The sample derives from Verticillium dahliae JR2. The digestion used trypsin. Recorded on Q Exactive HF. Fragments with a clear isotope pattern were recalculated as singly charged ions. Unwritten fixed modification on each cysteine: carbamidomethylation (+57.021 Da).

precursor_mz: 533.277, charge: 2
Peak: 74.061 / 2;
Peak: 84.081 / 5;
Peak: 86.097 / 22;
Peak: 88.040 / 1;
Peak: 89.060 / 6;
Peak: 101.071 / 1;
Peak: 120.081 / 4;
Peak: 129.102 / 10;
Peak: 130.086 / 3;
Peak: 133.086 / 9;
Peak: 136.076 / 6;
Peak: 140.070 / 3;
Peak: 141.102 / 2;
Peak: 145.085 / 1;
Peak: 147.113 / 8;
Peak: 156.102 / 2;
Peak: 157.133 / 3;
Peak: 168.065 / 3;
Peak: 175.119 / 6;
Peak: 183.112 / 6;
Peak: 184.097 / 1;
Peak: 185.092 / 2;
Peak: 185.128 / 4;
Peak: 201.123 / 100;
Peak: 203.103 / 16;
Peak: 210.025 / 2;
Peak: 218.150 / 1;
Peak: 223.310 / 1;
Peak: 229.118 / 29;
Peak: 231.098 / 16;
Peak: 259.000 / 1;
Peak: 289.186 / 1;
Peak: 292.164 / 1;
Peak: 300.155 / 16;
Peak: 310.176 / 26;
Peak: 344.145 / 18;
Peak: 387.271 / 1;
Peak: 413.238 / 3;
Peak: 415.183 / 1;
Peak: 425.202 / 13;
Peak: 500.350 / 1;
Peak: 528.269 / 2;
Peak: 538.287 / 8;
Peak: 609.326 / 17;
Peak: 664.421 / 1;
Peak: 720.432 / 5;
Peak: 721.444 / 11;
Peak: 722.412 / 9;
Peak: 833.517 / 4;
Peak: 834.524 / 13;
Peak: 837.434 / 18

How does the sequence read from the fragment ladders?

Converting the precursor at m/z 533.277 (2+) to neutral mass gives 1064.539 Da.

y ladder, read from the C-terminal end, beginning with water plus a proton (19.018):
y1 147.113: +128.095 = K
y2 310.176: +163.063 = Y
y3 425.202: +115.026 = D
y4 538.287: +113.085 = L/I
y5 609.326: +71.039 = A
y6 722.412: +113.086 = L/I
y7 837.434: +115.022 = D
Subtracting the last y ion from MH+: 228.11 = a gap that may be D + L/I, or E + V, or M + P (this step gives no order)

The b series is read from the N-terminus and starts from a proton (1.007):
b2 229.118: +228.111 = a gap that may be D + L/I, or E + V, or M + P (this step gives no order)
b3 344.145: +115.027 = D
b5 528.269: +184.124 = a gap that may be A + L/I (this step gives no order)

From these steps alone: {228.111}DLALDYK. I and L are not distinguished.

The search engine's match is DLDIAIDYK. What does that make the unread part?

DL accounts for the 228.111 gap (calc. 228.111).
The whole peptide comes to 1064.539 Da, against 1064.539 measured.

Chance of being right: 99%
Assigned peaks:
84.08,imm. K-NH3
86.10,imm. L/I
88.04,a1
129.10,y1-H2O
130.09,y1-NH3
136.08,imm. Y
147.11,y1
157.13,int IA-CO
185.13,int IA
201.12,a2
229.12,b2
292.16,y2-H2O
300.16,int DIA
310.18,y2
344.15,b3
413.24,int LDIA
425.20,y3
528.27,b5
538.29,y4
609.33,y5
722.41,y6
837.43,y7